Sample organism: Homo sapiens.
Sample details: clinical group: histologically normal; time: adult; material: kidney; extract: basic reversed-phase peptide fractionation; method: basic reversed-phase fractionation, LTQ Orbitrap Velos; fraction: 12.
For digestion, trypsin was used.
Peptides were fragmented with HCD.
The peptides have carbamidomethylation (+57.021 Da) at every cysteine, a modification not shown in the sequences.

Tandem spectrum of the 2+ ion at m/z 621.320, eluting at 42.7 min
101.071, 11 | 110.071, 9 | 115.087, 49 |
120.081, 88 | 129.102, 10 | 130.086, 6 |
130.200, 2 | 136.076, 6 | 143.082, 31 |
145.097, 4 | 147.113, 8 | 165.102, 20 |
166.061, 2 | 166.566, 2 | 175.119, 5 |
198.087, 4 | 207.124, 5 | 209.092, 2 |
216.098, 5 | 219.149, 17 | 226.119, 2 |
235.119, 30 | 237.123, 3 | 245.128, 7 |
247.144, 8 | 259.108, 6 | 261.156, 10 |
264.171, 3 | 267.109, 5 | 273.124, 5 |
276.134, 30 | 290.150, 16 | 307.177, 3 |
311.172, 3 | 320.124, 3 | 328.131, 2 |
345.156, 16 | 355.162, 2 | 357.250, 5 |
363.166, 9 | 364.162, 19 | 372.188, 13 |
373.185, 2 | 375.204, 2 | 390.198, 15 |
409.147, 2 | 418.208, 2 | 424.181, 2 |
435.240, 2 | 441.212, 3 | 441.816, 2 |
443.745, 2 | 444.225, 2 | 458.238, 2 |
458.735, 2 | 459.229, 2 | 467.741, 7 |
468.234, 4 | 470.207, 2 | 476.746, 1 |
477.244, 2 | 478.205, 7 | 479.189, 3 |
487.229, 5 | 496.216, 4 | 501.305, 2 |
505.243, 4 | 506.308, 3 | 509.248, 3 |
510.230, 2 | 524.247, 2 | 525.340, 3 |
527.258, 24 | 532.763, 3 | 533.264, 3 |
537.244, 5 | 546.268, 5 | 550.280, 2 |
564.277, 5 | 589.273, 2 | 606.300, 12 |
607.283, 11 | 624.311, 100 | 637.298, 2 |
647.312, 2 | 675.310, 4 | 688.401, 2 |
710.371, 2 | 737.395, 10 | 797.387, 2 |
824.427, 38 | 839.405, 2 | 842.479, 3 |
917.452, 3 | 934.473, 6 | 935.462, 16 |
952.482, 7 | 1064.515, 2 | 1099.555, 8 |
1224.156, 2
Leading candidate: [Carbamyl]-VFQSLPHENK - 99%
Elemental formula: C55H84N16O17; Cleavages seen: 9 of 9; Species: Homo sapiens; Precursor neutral mass: 1240.625 Da
Ions assigned: imm Q = 101.071 | imm H = 110.071 | a1 = 115.087 | imm F = 120.081 | y1-18 = 129.102 | y1-17 = 130.086 | b1 = 143.082 | y1 = 147.113 | int. QS-18 = 198.087 | int. PH-28 = 207.124 | int. QS = 216.098 | int. PH = 235.119 | y2 = 261.156 | int. HE = 267.109 | int. FQ = 276.134 | b2 = 290.150 | int. FQS-18 = 345.156 | int. FQS = 363.166 | int. PHE = 364.162 | y3-18 = 372.188 | y3 = 390.198 | b3 = 418.208 | y8-18^2 = 467.741 | y8-17^2 = 468.234 | y8^2 = 476.746 | a4 = 477.244 | int. PHEN = 478.205 | b4-18 = 487.229 | b4 = 505.243 | y4-18 = 509.248 | y4-17 = 510.230 | y4 = 527.258 | y9^2 = 550.280 | y5-18 = 606.300 | y5-17 = 607.283 | y5 = 624.311 | y6 = 737.395 | y7 = 824.427 | y8-18 = 934.473 | y8-17 = 935.462 | y8 = 952.482 | y9 = 1099.555